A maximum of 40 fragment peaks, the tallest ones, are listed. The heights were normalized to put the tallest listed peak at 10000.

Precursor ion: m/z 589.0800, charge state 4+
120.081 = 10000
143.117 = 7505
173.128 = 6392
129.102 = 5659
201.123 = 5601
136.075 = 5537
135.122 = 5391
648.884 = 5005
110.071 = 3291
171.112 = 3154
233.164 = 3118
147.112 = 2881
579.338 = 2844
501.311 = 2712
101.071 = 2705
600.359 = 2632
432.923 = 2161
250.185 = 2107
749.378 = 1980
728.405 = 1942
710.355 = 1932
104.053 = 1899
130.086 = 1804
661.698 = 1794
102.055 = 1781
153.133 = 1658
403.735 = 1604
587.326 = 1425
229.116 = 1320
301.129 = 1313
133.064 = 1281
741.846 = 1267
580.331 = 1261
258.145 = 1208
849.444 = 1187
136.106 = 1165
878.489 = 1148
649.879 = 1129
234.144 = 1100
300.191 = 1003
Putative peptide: GLSLVDKENTPPALSGTRVLASK - 90%
Molecular formula: C102H177N29O34 | Calculated monoisotopic mass: 2352.3013 Da | Precursor error: -4.4 ppm | Matched intensity: 41% | Organism: Homo sapiens | Order taken from the database: G1-L2, V5-T10, P12-A21
Fragment ions: {"102.06": "E immonium", "129.10": "y1-H2O", "130.09": "y1-NH3", "143.12": "a2", "147.11": "y1", "171.11": "b2", "201.12": "y4-NH3^2", "234.14": "y2", "258.15": "b3", "300.19": "internal-SLV", "432.92": "y13^3", "600.36": "y12^2", "648.88": "y13^2", "661.70": "y19^3", "728.41": "y21^3"}

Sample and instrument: The analysed material came from Homo sapiens. Protease: trypsin. The data were collected using HCD fragmentation.